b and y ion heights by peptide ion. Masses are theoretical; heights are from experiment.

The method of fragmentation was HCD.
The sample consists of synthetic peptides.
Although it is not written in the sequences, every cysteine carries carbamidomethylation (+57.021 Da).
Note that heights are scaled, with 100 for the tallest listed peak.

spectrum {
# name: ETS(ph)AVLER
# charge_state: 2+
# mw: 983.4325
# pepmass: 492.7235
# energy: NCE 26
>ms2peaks
	(175.119, 11) y1
	(231.098, 5) b2
	(258.661, 2) y4^2
	(304.162, 25) y2
	(398.096, 1) b3
	(417.246, 100) y3
	(428.202, 4) y7^2
	(516.314, 44) y4
	(587.351, 11) y5
	(754.349, 11) y6
}

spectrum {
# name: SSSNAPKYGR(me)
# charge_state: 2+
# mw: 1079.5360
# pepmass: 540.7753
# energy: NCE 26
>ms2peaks
	(175.071, 6) b2
	(189.135, 9) y1
	(246.156, 4) y2
	(317.687, 4) y5^2
	(376.146, 5) b4
	(409.219, 6) y3
	(410.227, 16) y7^2
	(447.183, 28) b5
	(453.743, 55) y8^2
	(497.259, 19) y9^2
	(537.314, 6) y4
	(634.367, 100) y5
	(705.404, 18) y6
	(819.447, 6) y7
	(906.479, 4) y8
}

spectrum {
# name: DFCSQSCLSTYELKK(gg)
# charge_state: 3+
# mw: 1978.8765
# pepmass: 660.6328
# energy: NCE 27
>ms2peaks
	(261.156, 34) y1
	(263.103, 43) b2
	(389.251, 48) y2
	(397.724, 10) y5^2
	(423.133, 40) b3
	(448.248, 9) y6^2
	(491.764, 6) y7^2
	(502.335, 52) y3
	(510.165, 7) b4
	(628.321, 3) y9^2
	(631.377, 55) y4
	(638.224, 14) b5
	(671.837, 10) y10^2
	(725.256, 13) b6
	(735.867, 5) y11^2
	(779.383, 31) y12^2
	(794.441, 76) y5
	(859.398, 43) y13^2
	(885.287, 13) b7
	(895.488, 60) y6
	(982.520, 100) y7
	(998.371, 9) b8
	(1095.604, 24) y8
	(1255.635, 13) y9
	(1342.667, 17) y10
}

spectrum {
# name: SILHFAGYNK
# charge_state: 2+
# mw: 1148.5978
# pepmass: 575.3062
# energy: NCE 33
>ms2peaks
	(147.113, 41) y1
	(201.123, 62) b2
	(261.156, 39) y2
	(314.207, 5) b3
	(418.706, 77) y7^2
	(424.219, 7) y3
	(451.266, 40) b4
	(475.248, 35) y8^2
	(481.241, 25) y4
	(552.278, 52) y5
	(598.335, 24) b5
	(669.372, 17) b6
	(699.346, 100) y6
	(726.393, 23) b7
	(836.405, 68) y7
	(889.457, 13) b8
	(949.489, 42) y8
	(1003.500, 8) b9
}

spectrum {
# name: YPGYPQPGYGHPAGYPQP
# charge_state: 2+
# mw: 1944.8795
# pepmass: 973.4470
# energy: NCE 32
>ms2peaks
	(261.123, 21) b2
	(318.145, 100) b3
	(341.182, 60) y3
	(481.208, 36) b4
	(609.272, 11) b11^2
	(706.320, 21) b6
	(721.828, 8) b14^2
	(729.357, 28) y7
	(803.372, 21) b7
	(1217.537, 27) b11
	(1240.575, 55) y12
	(1385.627, 10) b13
	(1442.649, 7) b14
	(1465.686, 29) y14
	(1605.712, 20) b15
}

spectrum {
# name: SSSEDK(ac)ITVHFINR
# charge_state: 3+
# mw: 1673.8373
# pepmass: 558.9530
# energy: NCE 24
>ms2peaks
	(175.071, 16) b2
	(289.162, 1) y2
	(343.690, 4) y5^2
	(391.146, 1) b4
	(393.224, 1) y6^2
	(402.246, 1) y3
	(443.748, 9) y7^2
	(500.290, 10) y8^2
	(549.314, 5) y4
	(585.343, 15) y9^2
	(642.857, 46) y10^2
	(686.373, 6) y5
	(707.378, 33) y11^2
	(750.894, 100) y12^2
	(794.410, 9) y13^2
	(886.489, 6) y7
	(999.573, 2) y8
}

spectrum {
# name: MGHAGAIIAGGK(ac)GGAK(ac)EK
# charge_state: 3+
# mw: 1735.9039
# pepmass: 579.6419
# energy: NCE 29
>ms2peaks
	(147.113, 5) y1
	(276.155, 6) y2
	(316.174, 2) y6^2
	(319.658, 2) b7^2
	(326.128, 5) b3
	(376.200, 4) b8^2
	(397.165, 5) b4
	(401.227, 16) y7^2
	(411.718, 2) b9^2
	(429.738, 5) y8^2
	(440.229, 2) b10^2
	(446.261, 10) y3
	(454.187, 2) b5
	(458.248, 10) y9^2
	(493.767, 8) y10^2
	(517.298, 6) y4
	(525.224, 24) b6
	(574.320, 20) y5
	(631.341, 100) y6
	(638.308, 69) b7
	(751.392, 31) b8
	(801.446, 10) y7
	(822.429, 13) b9
	(858.468, 15) y8
	(879.451, 4) b10
	(915.489, 42) y9
	(936.472, 5) b11
	(986.527, 20) y10
}

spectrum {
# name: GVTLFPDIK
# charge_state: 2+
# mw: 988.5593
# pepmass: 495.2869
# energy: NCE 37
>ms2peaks
	(147.113, 24) y1
	(157.097, 33) b2
	(258.145, 22) b3
	(260.197, 85) y2
	(310.176, 1) y5^2
	(375.224, 14) y3
	(472.277, 100) y4
	(619.345, 60) y5
	(732.429, 10) y6
	(833.477, 13) y7
	(843.461, 1) b8
}

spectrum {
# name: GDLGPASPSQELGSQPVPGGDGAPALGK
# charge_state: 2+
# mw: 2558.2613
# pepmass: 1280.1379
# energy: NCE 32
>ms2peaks
	(147.113, 1) y1
	(204.134, 8) y2
	(317.218, 9) y3
	(343.161, 2) b4
	(388.255, 3) y4
	(440.214, 2) b5
	(485.308, 54) y5
	(511.251, 4) b6
	(556.345, 3) y6
	(598.283, 10) b7
	(613.367, 19) y7
	(695.336, 1) b8
	(728.394, 3) y8
	(782.368, 1) b9
	(785.415, 5) y9
	(842.437, 4) y10
	(910.427, 2) b10
	(939.489, 100) y11
	(981.500, 3) y21^2
	(1038.558, 2) y12
	(1039.469, 3) b11
	(1109.061, 1) y24^2
	(1135.611, 31) y13
	(1152.553, 3) b12
	(1209.575, 1) b13
	(1263.669, 1) y14
	(1296.607, 1) b14
	(1350.701, 3) y15
	(1407.723, 9) y16
	(1424.665, 3) b15
	(1520.807, 3) y17
	(1620.786, 3) b17
	(1649.849, 1) y18
	(1961.993, 3) y21
}

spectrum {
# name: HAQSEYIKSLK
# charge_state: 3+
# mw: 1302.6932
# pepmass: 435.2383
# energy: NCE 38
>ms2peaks
	(147.113, 52) y1
	(209.103, 100) b2
	(260.197, 23) y2
	(337.162, 29) b3
	(347.229, 58) y3
	(424.194, 35) b4
	(475.324, 46) y4
	(553.237, 51) b5
	(588.408, 19) y5
	(716.300, 26) b6
	(751.471, 9) y6
	(829.384, 7) b7
	(880.514, 2) y7
	(967.546, 3) y8
}

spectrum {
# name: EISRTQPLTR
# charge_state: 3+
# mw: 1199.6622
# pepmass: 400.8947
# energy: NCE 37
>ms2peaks
	(175.119, 50) y1
	(243.655, 9) y4^2
	(276.167, 31) y2
	(389.251, 32) y3
	(436.259, 2) y7^2
	(479.775, 45) y8^2
	(486.303, 100) y4
	(536.317, 8) y9^2
	(614.362, 3) y5
	(715.410, 10) y6
}

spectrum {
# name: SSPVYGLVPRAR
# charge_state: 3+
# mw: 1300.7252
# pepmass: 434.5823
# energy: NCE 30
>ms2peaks
	(175.071, 7) b2
	(175.119, 3) y1
	(250.159, 2) y4^2
	(299.693, 1) y5^2
	(356.235, 1) y6^2
	(384.746, 15) y7^2
	(466.277, 100) y8^2
	(499.310, 6) y4
	(515.811, 42) y9^2
	(564.338, 51) y10^2
	(598.378, 2) y5
	(768.484, 3) y7
	(931.547, 4) y8
}

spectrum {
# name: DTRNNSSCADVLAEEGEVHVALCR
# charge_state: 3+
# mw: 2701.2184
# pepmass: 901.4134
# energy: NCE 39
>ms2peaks
	(175.119, 33) y1
	(217.082, 7) b2
	(335.150, 9) y2
	(378.203, 8) y6^2
	(519.271, 38) y4
	(561.217, 17) b10^2
	(601.269, 9) b5
	(618.339, 35) y5
	(755.398, 34) y6
	(775.333, 20) b7
	(854.466, 19) y7
	(935.364, 9) b8
	(983.509, 8) y8
	(1006.401, 29) b9
	(1040.531, 28) y9
	(1121.428, 100) b10
	(1169.573, 19) y10
	(1220.496, 21) b11
	(1298.616, 16) y11
	(1369.653, 16) y12
	(1404.617, 8) b13
	(1482.737, 11) y13
	(1533.660, 8) b14
}

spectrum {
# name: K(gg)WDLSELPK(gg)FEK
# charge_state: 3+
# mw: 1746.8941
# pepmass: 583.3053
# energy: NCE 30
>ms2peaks
	(147.113, 6) y1
	(276.155, 1) y2
	(381.711, 51) y5^2
	(423.224, 6) y3
	(429.224, 2) b2
	(438.253, 7) y6^2
	(544.251, 4) b3
	(657.336, 11) b4
	(665.362, 8) y4
	(744.367, 11) b5
	(762.414, 100) y5
	(873.410, 49) b6
	(875.499, 7) y6
	(986.494, 8) b7
	(1004.541, 3) y7
	(1091.573, 2) y8
}